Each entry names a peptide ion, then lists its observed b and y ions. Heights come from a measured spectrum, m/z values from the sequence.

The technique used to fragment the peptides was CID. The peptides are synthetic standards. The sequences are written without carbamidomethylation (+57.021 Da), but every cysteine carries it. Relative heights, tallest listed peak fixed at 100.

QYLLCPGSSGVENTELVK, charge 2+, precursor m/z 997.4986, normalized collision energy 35
292.129, 1% "b2"
359.265, 2% "y3"
405.213, 6% "b3"
488.308, 2% "y4"
518.297, 6% "b4"
538.285, 1% "y10^2+"
589.356, 1% "y5"
658.838, 7% "y13^2+"
678.328, 14% "b5"
703.398, 4% "y6"
738.854, 20% "y14^2+"
775.381, 1% "b6"
795.396, 2% "y15^2+"
832.402, 7% "b7"
832.441, 7% "y7"
851.938, 9% "y16^2+"
919.434, 4% "b8"
931.509, 4% "y8"
933.469, 8% "y17^2+"
988.531, 64% "y9"
1006.466, 1% "b9"
1063.488, 1% "b10"
1075.563, 9% "y10"
1162.556, 7% "b11"
1162.595, 7% "y11"
1219.616, 4% "y12"
1291.599, 1% "b12"
1316.669, 100% "y13"
1405.642, 1% "b13"
1476.700, 26% "y14"
1506.689, 1% "b14"
1589.784, 8% "y15"
1635.732, 1% "b15"
1702.868, 3% "y16"
1748.816, 1% "b16"
1847.884, 1% "b17"

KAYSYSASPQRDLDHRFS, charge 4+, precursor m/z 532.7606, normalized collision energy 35
182.105, 1% "b3^2+"
200.139, 1% "b2"
205.113, 1% "y3^2+"
221.107, 1% "y5^3+"
253.118, 1% "y2"
258.801, 1% "y6^3+"
273.643, 20% "y4^2+"
297.144, 1% "y7^3+"
307.153, 1% "b5^2+"
331.156, 3% "y5^2+"
349.177, 1% "y8^3+"
350.669, 3% "b6^2+"
363.203, 7% "b3"
386.187, 1% "b7^2+"
387.698, 21% "y6^2+"
409.219, 4% "y3"
424.214, 59% "y10^3+"
429.703, 9% "b8^2+"
445.212, 1% "y7^2+"
450.235, 7% "b4"
452.218, 1% "b12^3+"
453.225, 43% "y11^3+"
476.904, 15% "y12^3+"
478.230, 2% "b9^2+"
489.912, 1% "b13^3+"
505.915, 16% "y13^3+"
523.262, 2% "y8^2+"
528.255, 1% "b14^3+"
542.259, 1% "b10^2+"
546.278, 27% "y4"
560.269, 5% "y14^3+"
587.292, 6% "y9^2+"
589.280, 5% "y15^3+"
613.298, 14% "b5"
635.818, 100% "y10^2+"
643.634, 26% "y16^3+"
661.305, 11% "y5"
667.313, 46% "y17^3+"
674.998, 2% "b17^3+"
677.823, 19% "b12^2+"
679.334, 78% "y11^2+"
700.330, 11% "b6"
714.853, 45% "y12^2+"
734.365, 3% "b13^2+"
758.369, 30% "y13^2+"
771.367, 23% "b7"
774.389, 3% "y6"
791.878, 17% "b14^2+"
839.900, 10% "y14^2+"
858.399, 6% "b8"
860.408, 1% "b15^2+"
883.416, 20% "y15^2+"
889.416, 1% "y7"
938.458, 1% "b16^2+"
964.948, 1% "y16^2+"
1045.517, 1% "y8"
1083.510, 1% "b10"

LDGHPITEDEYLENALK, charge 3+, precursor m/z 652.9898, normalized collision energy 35
212.103, 1% "b4^2+"
223.142, 1% "y4^2+"
229.118, 1% "b2"
260.197, 6% "y2"
286.140, 1% "b3"
317.171, 1% "b6^2+"
331.234, 5% "y3"
344.205, 10% "y6^2+"
367.695, 1% "b7^2+"
423.199, 11% "b4"
425.737, 27% "y7^2+"
432.217, 5% "b8^2+"
445.277, 22% "y4"
489.730, 34% "b9^2+"
490.258, 34% "y8^2+"
520.251, 5% "b5"
547.772, 5% "y9^2+"
554.251, 31% "b10^2+"
574.320, 96% "y5"
633.336, 14% "b6"
635.783, 67% "b11^2+"
662.817, 1% "y11^2+"
687.404, 100% "y6"
692.325, 33% "b12^2+"
719.359, 1% "y12^2+"
734.383, 7% "b7"
756.846, 18% "b13^2+"
767.885, 18% "y13^2+"
813.868, 10% "b14^2+"
836.415, 2% "y14^2+"
849.386, 31% "b15^2+"
850.467, 70% "y7"
863.426, 14% "b8"
864.926, 9% "y15^2+"
905.928, 36% "b16^2+"
922.439, 30% "y16^2+"
978.453, 11% "b9"
979.509, 15% "y8"
1094.536, 7% "y9"
1107.495, 27% "b10"
1223.579, 1% "y10"
1270.559, 12% "b11"
1324.627, 1% "y11"
1383.643, 1% "b12"
1512.685, 1% "b13"
1534.764, 1% "y13"

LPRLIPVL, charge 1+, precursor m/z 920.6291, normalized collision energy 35
328.223, 5% "y3"
367.245, 17% "b3"
441.307, 1% "y4"
480.329, 19% "b4"
554.391, 1% "y5"
593.413, 37% "b5"
690.466, 3% "b6"
710.492, 62% "y6"
789.535, 34% "b7"
807.545, 100% "y7"

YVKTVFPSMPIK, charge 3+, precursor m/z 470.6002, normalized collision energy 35
147.113, 2% "y1"
179.128, 1% "y3^2+"
196.121, 1% "b3^2+"
260.197, 4% "y2"
263.139, 10% "b2"
288.165, 2% "y5^2+"
296.179, 2% "b5^2+"
336.691, 100% "y6^2+"
357.250, 15% "y3"
369.713, 65% "b6^2+"
391.234, 3% "b3"
410.225, 11% "y7^2+"
418.239, 11% "b7^2+"
488.290, 5% "y4"
492.282, 1% "b4"
510.283, 1% "y9^2+"
527.276, 3% "b9^2+"
574.331, 37% "y10^2+"
575.322, 26% "y5"
591.350, 17% "b5"
623.865, 2% "y11^2+"
632.344, 6% "b11^2+"
672.375, 66% "y6"
738.419, 41% "b6"
819.443, 1% "y7"
922.503, 1% "b8"
1019.559, 1% "y9"

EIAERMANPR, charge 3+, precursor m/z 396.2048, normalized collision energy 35
175.119, 11% "y1"
193.611, 2% "y3^2+"
229.130, 7% "y4^2+"
243.134, 4% "b2"
272.172, 14% "y2"
294.650, 2% "y5^2+"
300.161, 2% "b5^2+"
314.171, 9% "b3"
365.681, 7% "b6^2+"
372.700, 66% "y6^2+"
386.215, 100% "y3"
401.200, 3% "b7^2+"
437.222, 33% "y7^2+"
443.214, 14% "b4"
457.252, 26% "y4"
458.221, 8% "b8^2+"
472.740, 57% "y8^2+"
506.748, 58% "b9^2+"
529.282, 17% "y9^2+"
588.292, 3% "y5"
599.315, 1% "b5"
730.355, 1% "b6"
744.393, 1% "y6"
873.436, 1% "y7"

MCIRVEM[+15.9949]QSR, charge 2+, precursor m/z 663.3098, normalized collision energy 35
262.151, 8% "y2"
292.078, 20% "b2"
383.182, 4% "y6^2+"
390.210, 13% "y3"
395.191, 5% "b6^2+"
405.162, 9% "b3"
461.232, 7% "y7^2+"
468.709, 9% "b7^2+"
517.774, 40% "y8^2+"
532.738, 20% "b8^2+"
537.245, 63% "y4"
561.264, 34% "b4"
576.254, 25% "b9^2+"
666.288, 1% "y5"
765.356, 22% "y6"
789.375, 100% "b6"
921.457, 7% "y7"
936.410, 29% "b7"
1034.541, 3% "y8"
1064.469, 21% "b8"
1151.501, 30% "b9"
1194.572, 1% "y9"

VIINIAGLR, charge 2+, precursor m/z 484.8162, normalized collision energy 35
175.119, 3% "y1"
213.160, 33% "b2"
265.176, 1% "y5^2+"
288.203, 3% "y2"
322.198, 1% "y6^2+"
326.244, 10% "b3"
345.224, 27% "y3"
378.740, 22% "y7^2+"
416.262, 51% "y4"
435.282, 2% "y8^2+"
440.287, 11% "b4"
529.346, 10% "y5"
553.371, 24% "b5"
624.408, 15% "b6"
643.389, 33% "y6"
681.429, 2% "b7"
756.473, 100% "y7"
794.513, 5% "b8"
869.557, 1% "y8"

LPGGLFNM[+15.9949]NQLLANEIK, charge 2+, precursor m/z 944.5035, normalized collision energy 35
268.166, 1% "b3"
325.187, 9% "b4"
389.239, 5% "y3"
438.271, 9% "b5"
464.777, 1% "y8^2+"
503.282, 23% "y4"
574.320, 55% "y5"
585.340, 13% "b6"
595.316, 1% "y10^2+"
652.337, 4% "y11^2+"
687.404, 41% "y6"
699.382, 8% "b7"
725.872, 5% "y12^2+"
800.488, 25% "y7"
810.924, 4% "y14^2+"
839.435, 10% "y15^2+"
846.418, 5% "b8"
887.961, 100% "y16^2+"
928.546, 14% "y8"
960.461, 4% "b9"
1042.589, 26% "y9"
1088.519, 16% "b10"
1189.625, 17% "y10"
1201.603, 28% "b11"
1303.667, 44% "y11"
1314.688, 29% "b12"
1385.725, 19% "b13"
1450.736, 32% "y12"
1499.767, 7% "b14"
1563.820, 3% "y13"
1620.841, 3% "y14"
1628.810, 13% "b15"
1677.863, 13% "y15"
1741.894, 6% "b16"
1774.916, 1% "y16"

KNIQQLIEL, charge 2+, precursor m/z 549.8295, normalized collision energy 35
243.145, 33% "b2"
261.145, 19% "y2"
306.677, 1% "b5^2+"
356.229, 3% "b3"
363.219, 3% "b6^2+"
374.229, 5% "y3"
419.761, 15% "b7^2+"
484.282, 100% "b8^2+"
484.288, 100% "b4"
487.313, 4% "y4"
612.346, 6% "b5"
615.371, 4% "y5"
725.430, 11% "b6"
743.430, 2% "y6"
838.515, 68% "b7"
856.514, 1% "y7"
967.557, 13% "b8"
970.557, 1% "y8"

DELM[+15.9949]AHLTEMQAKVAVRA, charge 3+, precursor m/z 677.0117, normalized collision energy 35
245.077, 19% "b2"
246.156, 5% "y2"
258.169, 2% "y5^2+"
322.216, 8% "y6^2+"
345.224, 9% "y3"
357.150, 2% "b6^2+"
358.161, 16% "b3"
416.262, 32% "y4"
421.764, 3% "y8^2+"
464.216, 2% "b8^2+"
487.284, 48% "y9^2+"
505.196, 9% "b4"
515.330, 69% "y5"
528.737, 7% "b9^2+"
551.805, 6% "y10^2+"
576.233, 23% "b5"
594.257, 11% "b10^2+"
602.329, 45% "y11^2+"
643.425, 37% "y6"
658.871, 100% "y12^2+"
693.805, 6% "b12^2+"
713.292, 11% "b6"
714.462, 34% "y7"
727.401, 83% "y13^2+"
757.853, 4% "b13^2+"
762.919, 95% "y14^2+"
807.387, 14% "b14^2+"
826.376, 13% "b7"
836.437, 52% "y15^2+"
842.521, 17% "y8"
892.440, 2% "b16^2+"
892.979, 29% "y16^2+"
927.424, 8% "b8"
957.500, 2% "y17^2+"
970.490, 4% "b17^2+"
973.561, 7% "y9"
1056.467, 20% "b9"
1102.604, 3% "y10"
1187.507, 6% "b10"
1203.651, 8% "y11"
1315.566, 3% "b11"
1316.735, 6% "y12"
1386.603, 7% "b12"
1514.698, 1% "b13"
1524.832, 1% "y14"